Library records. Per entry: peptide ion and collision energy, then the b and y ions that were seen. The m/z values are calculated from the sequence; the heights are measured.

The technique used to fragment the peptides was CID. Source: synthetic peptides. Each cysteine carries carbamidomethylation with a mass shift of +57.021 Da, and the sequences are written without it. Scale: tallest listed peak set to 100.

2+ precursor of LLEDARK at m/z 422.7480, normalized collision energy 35
147.11 7 y1; 227.18 24 b2; 245.14 3 y4(2+); 303.21 4 y2; 309.66 11 y5(2+)
349.70 1 b6(2+); 356.22 4 b3; 366.21 31 y6(2+); 374.25 21 y3; 471.24 8 b4
489.28 21 y4; 542.28 1 b5; 618.32 100 y5; 698.38 9 b6; 731.40 8 y6

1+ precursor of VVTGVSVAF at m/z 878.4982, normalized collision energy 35
300.19 1 b3; 336.19 1 y3; 357.21 9 b4; 423.22 2 y4; 456.28 18 b5
522.29 2 y5; 543.31 22 b6; 579.31 8 y6; 642.38 67 b7; 680.36 26 y7
713.42 100 b8; 779.43 1 y8

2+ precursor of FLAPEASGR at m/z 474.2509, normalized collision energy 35
175.12 8 y1; 232.14 2 y2; 260.13 5 y5(2+); 261.16 54 b2; 308.66 20 y6(2+)
319.17 3 y3; 332.20 47 b3; 344.17 44 y7(2+); 390.21 7 y4; 429.25 11 b4
519.25 3 y5; 558.29 3 b5; 616.30 100 y6; 629.33 2 b6; 687.34 85 y7
716.36 2 b7; 773.38 2 b8; 800.43 3 y8

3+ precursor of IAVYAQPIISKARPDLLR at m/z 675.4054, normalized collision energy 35
258.66 1 y4(2+); 284.20 5 b3; 288.20 1 y2; 307.19 1 y5(2+); 385.24 1 y6(2+)
401.29 5 y3; 447.26 2 b4; 484.80 1 y8(2+); 516.31 1 y4; 518.30 4 b5
528.32 2 y9(2+); 584.86 1 y10(2+); 592.86 1 b11(2+); 641.40 2 y11(2+); 646.36 6 b6
689.93 64 y12(2+); 706.42 1 b13(2+); 743.41 1 b7; 753.96 38 y13(2+); 754.95 8 b14(2+)
769.47 1 y6; 789.48 70 y14(2+); 840.51 1 y7; 871.01 100 y15(2+); 925.55 1 b17(2+)
956.06 11 y17(2+); 968.60 1 y8; 969.58 1 b9; 1055.63 1 y9; 1056.61 1 b10
1184.70 1 b11; 1378.85 1 y12

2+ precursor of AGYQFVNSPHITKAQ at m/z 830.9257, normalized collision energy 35
292.13 10 b3; 346.21 10 y3; 397.73 1 y7(2+); 420.19 7 b4; 441.25 1 y8(2+)
447.26 32 y4; 498.27 2 y9(2+); 551.26 2 b10(2+); 560.34 12 y5; 567.26 16 b5
621.34 12 y11(2+); 658.33 3 b12(2+); 666.32 22 b6; 685.36 11 y12(2+); 697.40 16 y6
722.37 11 b13(2+); 757.89 100 b14(2+); 766.90 18 y13(2+); 780.37 10 b7; 794.45 53 y7
795.41 22 y14(2+); 867.40 11 b8; 881.48 30 y8; 964.45 2 b9; 995.53 68 y9
1094.60 39 y10; 1101.51 18 b10; 1214.60 54 b11; 1241.66 33 y11; 1315.64 20 b12
1369.72 2 y12; 1443.74 6 b13; 1514.78 3 b14; 1532.79 1 y13

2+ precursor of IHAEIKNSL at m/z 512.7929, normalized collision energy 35
219.13 3 y2; 226.12 1 b4(2+); 251.15 67 b2; 322.19 16 b3; 333.18 2 y3
346.71 2 b6(2+); 387.72 1 y7(2+); 403.73 2 b7(2+); 447.25 13 b8(2+); 451.23 12 b4
456.25 86 y8(2+); 461.27 12 y4; 564.31 14 b5; 574.36 17 y5; 692.41 6 b6
703.40 16 y6; 774.44 100 y7; 806.45 2 b7; 893.48 1 b8; 911.49 1 y8

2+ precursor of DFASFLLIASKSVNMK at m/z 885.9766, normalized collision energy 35
263.10 2 b2; 278.15 2 y2; 334.14 4 b3; 392.20 10 y3; 421.17 4 b4
489.28 2 y9(2+); 491.26 7 y4; 545.82 4 y10(2+); 568.24 5 b5; 578.30 30 y5
597.33 4 b11(2+); 602.36 9 y11(2+); 675.89 14 y12(2+); 681.32 22 b6; 690.38 5 b13(2+)
706.39 24 y6; 719.41 17 y13(2+); 747.40 10 b14(2+); 754.93 7 y14(2+); 793.42 48 y7
794.41 53 b7; 812.92 13 b15(2+); 828.46 31 y15(2+); 864.46 100 y8; 907.49 14 b8
977.54 56 y9; 978.53 42 b9; 1065.56 6 b10; 1090.63 43 y10; 1193.66 4 b11
1203.71 23 y11; 1280.69 5 b12; 1350.78 7 y12; 1379.76 4 b13; 1437.81 4 y13
1493.80 8 b14; 1508.85 2 y14; 1624.84 4 b15

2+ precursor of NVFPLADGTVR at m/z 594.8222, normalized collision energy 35
175.12 2 y1; 214.12 8 b2; 274.15 1 y5(2+); 274.19 1 y2; 361.19 49 b3
366.21 1 y7(2+); 375.24 1 y3; 414.73 5 y8(2+); 432.26 3 y4; 458.24 3 b4
488.27 26 y9(2+); 537.80 2 y10(2+); 547.28 5 y5; 571.32 3 b5; 618.32 4 y6
642.36 3 b6; 731.40 3 y7; 757.39 2 b7; 814.41 1 b8; 828.46 100 y8
915.46 1 b9; 975.53 15 y9; 1014.53 2 b10; 1074.59 1 y10